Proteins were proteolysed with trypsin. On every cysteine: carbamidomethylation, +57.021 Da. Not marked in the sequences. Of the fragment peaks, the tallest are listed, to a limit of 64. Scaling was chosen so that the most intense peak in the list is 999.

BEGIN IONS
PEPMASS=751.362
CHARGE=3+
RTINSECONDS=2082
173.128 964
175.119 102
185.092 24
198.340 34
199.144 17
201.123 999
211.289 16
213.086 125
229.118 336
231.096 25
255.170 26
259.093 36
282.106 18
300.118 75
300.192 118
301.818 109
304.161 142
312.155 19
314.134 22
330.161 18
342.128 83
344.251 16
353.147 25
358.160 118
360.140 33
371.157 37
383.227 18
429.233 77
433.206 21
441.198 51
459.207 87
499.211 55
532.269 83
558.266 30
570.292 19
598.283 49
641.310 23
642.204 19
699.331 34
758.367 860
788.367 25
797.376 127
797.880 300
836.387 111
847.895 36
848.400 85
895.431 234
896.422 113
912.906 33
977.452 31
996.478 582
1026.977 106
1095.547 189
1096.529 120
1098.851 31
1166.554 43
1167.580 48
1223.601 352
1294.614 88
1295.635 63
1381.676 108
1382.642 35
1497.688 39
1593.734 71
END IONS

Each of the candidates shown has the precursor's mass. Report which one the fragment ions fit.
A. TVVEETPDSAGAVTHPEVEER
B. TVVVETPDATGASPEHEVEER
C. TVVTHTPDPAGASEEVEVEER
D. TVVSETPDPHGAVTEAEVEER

Candidate A. Looking at matched b and y ions, we get 18 for A, 6 for B, 6 for C and 6 for D.

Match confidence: 0.99
Annotation:
  173.13 a2
  175.12 y1
  185.09 internal PD-CO
  199.14 internal VV
  201.12 b2
  213.09 internal PD
  229.12 internal VE
  231.10 internal ET
  259.09 internal EE
  282.11 internal PDS-H2O
  300.12 internal PDS
  300.19 b3
  304.16 y2
  314.13 internal TPD
  342.13 internal EET-H2O
  358.16 internal VEE
  360.14 internal EET
  371.16 internal PDSA
  429.23 b4
  433.21 y3
  459.21 internal VEET
  499.21 internal PDSAGA
  532.27 y4
  558.27 b5
  641.31 b6-H2O
  758.37 y6
  788.37 y15-H2O++
  797.38 y15++
  847.90 y16++
  895.43 y7
  996.48 y8
  1095.55 y9
  1223.60 y11
  1294.61 y12
  1381.68 y13
  1593.73 y15